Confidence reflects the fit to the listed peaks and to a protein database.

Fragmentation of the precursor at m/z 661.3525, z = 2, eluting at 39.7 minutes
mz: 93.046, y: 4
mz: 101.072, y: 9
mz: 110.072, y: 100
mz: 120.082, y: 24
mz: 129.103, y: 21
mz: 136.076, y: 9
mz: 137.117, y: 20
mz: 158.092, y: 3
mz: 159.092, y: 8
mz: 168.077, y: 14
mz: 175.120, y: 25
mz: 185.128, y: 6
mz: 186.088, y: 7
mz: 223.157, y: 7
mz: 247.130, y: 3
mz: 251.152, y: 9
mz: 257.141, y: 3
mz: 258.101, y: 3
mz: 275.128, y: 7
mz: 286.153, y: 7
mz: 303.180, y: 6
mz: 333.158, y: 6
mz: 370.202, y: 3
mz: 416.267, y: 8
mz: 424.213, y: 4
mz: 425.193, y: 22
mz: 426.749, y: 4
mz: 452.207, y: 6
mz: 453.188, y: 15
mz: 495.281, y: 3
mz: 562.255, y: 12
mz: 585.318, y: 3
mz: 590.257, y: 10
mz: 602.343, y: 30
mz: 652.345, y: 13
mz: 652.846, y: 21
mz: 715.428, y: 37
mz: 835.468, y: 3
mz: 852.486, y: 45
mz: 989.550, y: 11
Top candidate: QGFHHLWLQR
P(correct): 99%
Theoretical neutral mass: 1320.6840 Da
Bonds covered: 8 of 9
Taxon: Homo sapiens
Annotated peaks:
| m/z | ion |
|---|---|
| 175.120 | y1 |
| 303.180 | y2 |
| 416.267 | y3 |
| 602.343 | y4 |
| 715.428 | y5 |
| 852.486 | y6 |
| 426.749 | y6 2+ |
| 989.550 | y7 |
| 495.281 | y7 2+ |
| 186.088 | b2 |
| 333.158 | b3 |
| 286.153 | y2-NH3 |
| 585.318 | y4-NH3 |
| 835.468 | y6-NH3 |
| 168.077 | b2-H2O |
| 452.207 | b4-H2O |
| 453.188 | b4-NH3 |
| 590.257 | b5-NH3 |
| 101.072 | a1 |
| 158.092 | a2 |
| 652.345 | p-H2O 2+ |
| 652.846 | p-NH3 2+ |
| 223.157 | int(HL-CO) |
| 247.130 | int(HH-CO) |
| 251.152 | int(HL) |
| 275.128 | int(HH) |
| 110.072 | immonium H |
| 120.082 | immonium F |
| 159.092 | immonium W |

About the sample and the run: Sample from Homo sapiens. Experimental condition: material: cultured colon cancer cells; method: Q Exactive LC-MS/MS. Protein digestion was performed with trypsin. Acquired with HCD fragmentation.